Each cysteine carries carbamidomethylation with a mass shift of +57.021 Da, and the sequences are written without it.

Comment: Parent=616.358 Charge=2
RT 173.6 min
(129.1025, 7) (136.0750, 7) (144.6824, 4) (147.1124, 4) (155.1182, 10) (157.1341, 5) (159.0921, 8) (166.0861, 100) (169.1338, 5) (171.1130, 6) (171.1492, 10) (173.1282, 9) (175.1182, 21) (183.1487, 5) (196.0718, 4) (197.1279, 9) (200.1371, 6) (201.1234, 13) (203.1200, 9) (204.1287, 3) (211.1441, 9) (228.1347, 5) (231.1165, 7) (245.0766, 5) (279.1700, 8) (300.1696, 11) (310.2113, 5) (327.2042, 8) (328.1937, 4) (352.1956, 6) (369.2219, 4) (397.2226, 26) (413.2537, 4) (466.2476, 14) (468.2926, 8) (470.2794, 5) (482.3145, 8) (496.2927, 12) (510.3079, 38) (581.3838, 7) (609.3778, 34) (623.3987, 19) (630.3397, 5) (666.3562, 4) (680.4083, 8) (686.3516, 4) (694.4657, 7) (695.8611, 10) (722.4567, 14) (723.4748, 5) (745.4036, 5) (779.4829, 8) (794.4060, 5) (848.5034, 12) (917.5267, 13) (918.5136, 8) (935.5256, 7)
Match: VPLWLLGSSLF
Probability correct: 99%
Share of listed intensity explained: 52%
Bond coverage: 8 of 10
Measured neutral mass: 1230.701 Da
Order taken from the database: V1-P2
Explained peaks: {"166.0861": "y1", "510.3079": "internal PLWL", "609.3778": "b5", "397.2226": "internal PLW", "722.4567": "b6", "496.2927": "b4", "848.5034": "b8-H2O", "197.1279": "b2", "159.0921": "imm. W", "680.4083": "internal PLWLLG", "779.4829": "b7", "279.1700": "y2", "581.3838": "a5", "935.5256": "b9-H2O", "694.4657": "a6", "169.1338": "a2", "310.2113": "b3", "470.2794": "internal WLLG", "413.2537": "internal LWL"}

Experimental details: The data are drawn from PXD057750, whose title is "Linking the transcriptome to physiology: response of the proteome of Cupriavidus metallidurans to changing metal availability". Material from Cupriavidus metallidurans CH34 was analysed. Sample conditions: medium: Tris-buffered mineral salt medium with sodium gluconate. Digested with trypsin. Fragmentation was carried out by HCD, with Orbitrap Exploris 480 as the instrument.